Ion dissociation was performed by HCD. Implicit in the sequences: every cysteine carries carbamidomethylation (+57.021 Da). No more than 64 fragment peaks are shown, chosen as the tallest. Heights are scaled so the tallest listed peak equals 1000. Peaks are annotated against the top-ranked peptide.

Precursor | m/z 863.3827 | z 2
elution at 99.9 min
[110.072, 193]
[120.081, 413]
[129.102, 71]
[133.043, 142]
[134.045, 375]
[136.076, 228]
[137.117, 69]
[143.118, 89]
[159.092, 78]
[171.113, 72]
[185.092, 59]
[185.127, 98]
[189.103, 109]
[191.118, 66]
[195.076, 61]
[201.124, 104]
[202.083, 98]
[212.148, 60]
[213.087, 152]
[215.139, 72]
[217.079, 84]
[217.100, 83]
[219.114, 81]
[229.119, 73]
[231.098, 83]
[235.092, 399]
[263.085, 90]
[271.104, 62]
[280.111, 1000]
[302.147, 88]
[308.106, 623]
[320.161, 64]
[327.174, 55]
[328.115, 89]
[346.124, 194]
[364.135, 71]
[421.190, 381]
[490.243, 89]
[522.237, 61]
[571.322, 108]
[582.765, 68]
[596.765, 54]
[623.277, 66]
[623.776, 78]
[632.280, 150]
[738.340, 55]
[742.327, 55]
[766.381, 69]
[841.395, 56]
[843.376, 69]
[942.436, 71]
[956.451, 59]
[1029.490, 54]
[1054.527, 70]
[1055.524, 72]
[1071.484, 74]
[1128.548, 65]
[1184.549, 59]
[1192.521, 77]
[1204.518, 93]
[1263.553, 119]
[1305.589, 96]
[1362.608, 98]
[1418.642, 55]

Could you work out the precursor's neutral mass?
Subtract 1.00728 from the m/z and multiply the result by 2: 1724.751 Da.

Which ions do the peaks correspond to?
a_2 280.111 | b_2 308.106 | imm. F 120.081 | y_2 235.092 | b_3 421.190 | y_1 134.045 | y_3-H2O 346.124 | imm. H 110.072 | internal-ET-H2O 213.087 | b_11(2+) 632.280 | a_1 133.043 | b_11 1263.553 | internal-VE-CO 201.124 | b_12 1362.608 | y_12 1305.589 | y_11 1204.518 | internal-AV-CO 143.118 | y_2-H2O 217.079 | internal-ET 231.098 | internal-FA 219.114 | b_11-NH3(2+) 623.776 | b_10 1192.521 | internal-VE 229.119 | internal-AV 171.113 | internal-LT 215.139 | y_3 364.135 | b_11-H2O(2+) 623.277 | internal-FA-CO 191.118 | b_4 522.237 | y_13 1418.642 | y_7 738.340 | b_10(2+) 596.765

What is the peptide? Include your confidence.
{"CFLTSQNHGFAVETD": "99%"}

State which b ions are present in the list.
b2, b3, b4, b10, b11 and b12.